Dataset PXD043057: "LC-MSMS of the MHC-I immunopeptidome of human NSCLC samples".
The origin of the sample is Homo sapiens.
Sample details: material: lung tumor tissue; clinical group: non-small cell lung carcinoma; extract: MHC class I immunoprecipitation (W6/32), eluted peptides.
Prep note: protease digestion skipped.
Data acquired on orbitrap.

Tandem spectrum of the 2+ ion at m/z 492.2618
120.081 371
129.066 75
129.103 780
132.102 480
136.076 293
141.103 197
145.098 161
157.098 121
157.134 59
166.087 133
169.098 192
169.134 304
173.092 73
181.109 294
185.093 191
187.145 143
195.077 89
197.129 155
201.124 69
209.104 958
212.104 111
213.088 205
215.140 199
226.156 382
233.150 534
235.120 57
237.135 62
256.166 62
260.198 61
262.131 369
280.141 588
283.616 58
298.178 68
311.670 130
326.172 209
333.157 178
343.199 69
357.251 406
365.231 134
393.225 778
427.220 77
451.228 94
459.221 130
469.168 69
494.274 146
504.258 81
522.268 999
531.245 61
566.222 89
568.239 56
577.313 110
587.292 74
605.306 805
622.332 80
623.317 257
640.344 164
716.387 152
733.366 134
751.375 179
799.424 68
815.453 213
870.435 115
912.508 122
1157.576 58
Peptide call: HAALETQTL
Est. probability: 0.99
Modified residues: none
Chemical formula: C42H70N12O15
Theoretical neutral mass: 982.5084 Da
Precursor error: +0.7 ppm
Bond coverage: 7 of 8
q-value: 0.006
Protein's organism: Homo sapiens
Observed mass: 982.509 Da
Fragment ions:
120.081 371 ?
129.066 75 ?
129.103 780 ?
132.102 480 y1
136.076 293 ?
141.103 197 ?
145.098 161 ?
157.098 121 ?
157.134 59 ?
166.087 133 ?
169.098 192 ?
169.134 304 ?
173.092 73 ?
181.109 294 a2
185.093 191 ?
187.145 143 ?
195.077 89 ?
197.129 155 ?
201.124 69 ?
209.104 958 b2
212.104 111 ?
213.088 205 ?
215.140 199 y2-H2O
226.156 382 ?
233.150 534 y2
235.120 57 ?
237.135 62 ?
256.166 62 int(AAL)
260.198 61 ?
262.131 369 b3-H2O
280.141 588 b3
283.616 58 ?
298.178 68 ?
311.670 130 ?
326.172 209 ?
333.157 178 ?
343.199 69 y3-H2O
357.251 406 ?
365.231 134 a4
393.225 778 b4
427.220 77 ?
451.228 94 ?
459.221 130 ?
469.168 69 ?
494.274 146 a5
504.258 81 b5-H2O
522.268 999 b5
531.245 61 ?
566.222 89 ?
568.239 56 ?
577.313 110 ?
587.292 74 ?
605.306 805 b6-H2O
622.332 80 ?
623.317 257 b6
640.344 164 ?
716.387 152 ?
733.366 134 b7-H2O
751.375 179 b7
799.424 68 ?
815.453 213 ?
870.435 115 ?
912.508 122 ?
1157.576 58 ?
Probable second peptide in the scan: APVETEPKL, charge 2, m/z 492.27; its peaks: 169.10 b2, 260.20 y2, 357.25 y3, 716.39 y6, 815.45 y7, 912.51 y8